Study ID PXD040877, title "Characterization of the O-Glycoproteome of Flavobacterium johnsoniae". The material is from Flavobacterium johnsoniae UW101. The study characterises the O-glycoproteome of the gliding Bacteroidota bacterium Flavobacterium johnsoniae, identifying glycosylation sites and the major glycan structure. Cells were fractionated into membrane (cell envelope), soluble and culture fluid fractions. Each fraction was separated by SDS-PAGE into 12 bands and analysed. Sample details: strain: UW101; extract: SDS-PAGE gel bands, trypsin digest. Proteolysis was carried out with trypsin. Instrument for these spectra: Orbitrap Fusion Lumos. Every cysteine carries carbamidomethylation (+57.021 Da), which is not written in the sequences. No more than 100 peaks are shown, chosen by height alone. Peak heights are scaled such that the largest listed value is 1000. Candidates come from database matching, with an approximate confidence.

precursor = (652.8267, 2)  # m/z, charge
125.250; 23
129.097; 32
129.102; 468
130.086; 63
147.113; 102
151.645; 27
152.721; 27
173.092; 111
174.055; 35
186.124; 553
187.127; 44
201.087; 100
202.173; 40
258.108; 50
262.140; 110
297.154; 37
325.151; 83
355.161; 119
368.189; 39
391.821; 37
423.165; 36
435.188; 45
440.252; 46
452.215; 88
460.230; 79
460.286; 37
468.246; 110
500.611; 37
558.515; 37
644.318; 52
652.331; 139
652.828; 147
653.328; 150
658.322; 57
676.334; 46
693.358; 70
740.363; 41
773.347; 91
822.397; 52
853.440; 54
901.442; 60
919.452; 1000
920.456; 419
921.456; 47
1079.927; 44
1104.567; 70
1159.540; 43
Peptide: AEGKPEQIW[Trp->Kynurenin]DK
Confidence: fairly high
Alternative assignments: nothing close
Calculated monoisotopic mass: 1303.6408 Da | Precursor mass error: -1.5 ppm | Protein: Elongation factor Ts (tsf, A5FJI4) | Location: 255-265
Matched peaks: 919.45 y(7), 186.12 GK internal, 129.10 y(1)-H2O, 920.46 y(7) isotope, 653.33 prec^2+ isotope, 652.83 prec^2+, 355.16 PEQ internal, 173.09 a(2), 262.14 y(2), 468.25 PEQI internal, 147.11 y(1), 201.09 b(2), 773.35 PEQIW[Trp->Kynurenin]D internal, 452.22 y(3), 460.23 y(7)^2+, 1104.57 y(9), 693.36 y(5), 130.09 y(1)-NH3, 901.44 y(7)-H2O, 658.32 PEQIW[Trp->Kynurenin] internal, 853.44 b(8), 822.40 y(6), 644.32 prec-NH3^2+, 258.11 b(3), 921.46 y(7) 2nd isotope, 676.33 y(5)-NH3, 435.19 y(3)-NH3, 187.13 GK internal isotope, 740.36 b(7), 368.19 b(4)-H2O